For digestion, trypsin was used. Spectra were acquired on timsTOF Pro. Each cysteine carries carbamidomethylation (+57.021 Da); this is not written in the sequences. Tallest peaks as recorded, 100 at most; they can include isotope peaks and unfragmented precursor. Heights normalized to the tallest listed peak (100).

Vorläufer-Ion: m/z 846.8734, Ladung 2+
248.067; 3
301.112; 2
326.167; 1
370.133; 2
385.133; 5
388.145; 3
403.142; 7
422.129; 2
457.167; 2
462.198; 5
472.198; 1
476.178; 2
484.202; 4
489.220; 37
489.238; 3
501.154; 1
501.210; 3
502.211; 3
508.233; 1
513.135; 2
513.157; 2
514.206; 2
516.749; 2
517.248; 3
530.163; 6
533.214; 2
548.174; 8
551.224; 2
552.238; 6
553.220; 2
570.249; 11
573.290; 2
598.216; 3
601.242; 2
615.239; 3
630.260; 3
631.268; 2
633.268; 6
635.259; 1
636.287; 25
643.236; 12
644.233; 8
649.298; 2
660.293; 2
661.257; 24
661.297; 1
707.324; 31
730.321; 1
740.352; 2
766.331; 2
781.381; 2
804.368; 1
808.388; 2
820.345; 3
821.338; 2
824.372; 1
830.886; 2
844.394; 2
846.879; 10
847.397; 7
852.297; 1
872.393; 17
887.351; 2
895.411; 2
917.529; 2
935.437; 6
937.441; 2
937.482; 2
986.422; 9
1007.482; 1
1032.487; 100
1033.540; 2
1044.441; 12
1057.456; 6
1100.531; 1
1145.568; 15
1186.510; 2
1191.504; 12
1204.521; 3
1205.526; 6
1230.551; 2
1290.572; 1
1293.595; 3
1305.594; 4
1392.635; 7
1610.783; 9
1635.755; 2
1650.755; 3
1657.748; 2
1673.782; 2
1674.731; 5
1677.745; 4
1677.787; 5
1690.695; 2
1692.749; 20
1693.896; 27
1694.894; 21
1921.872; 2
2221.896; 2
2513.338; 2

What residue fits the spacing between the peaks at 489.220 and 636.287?
Gap of 147.067 observed, consistent with residue mass 147.068 for phenylalanine (F).

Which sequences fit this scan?
DGQSCLPEVAFPCGR
Confidence in the match: confident

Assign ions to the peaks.
248.067 is internal SC, 301.112 is b3, 326.167 is internal PEV, 370.133 is b4-H2O, 388.145 is b4, 472.198 is y4-NH3, 489.220 is y4, 508.233 is y9-NH3^2, 516.749 is y9^2, 517.248 is y9^2 iso1, 530.163 is b5-H2O, 548.174 is b5, 573.290 is y10^2, 636.287 is y5, 661.257 is b6, 707.324 is y6, 887.351 is b8, 935.437 is y8, 986.422 is b9, 1032.487 is y9, 1057.456 is b10, 1145.568 is y10, 1186.510 is b11-H2O, 1204.521 is b11, 1305.594 is y11, 1392.635 is y12

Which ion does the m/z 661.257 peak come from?
m/z 661.257 represents b6, namely the first 6 residues (DGQSCL), charge 1+.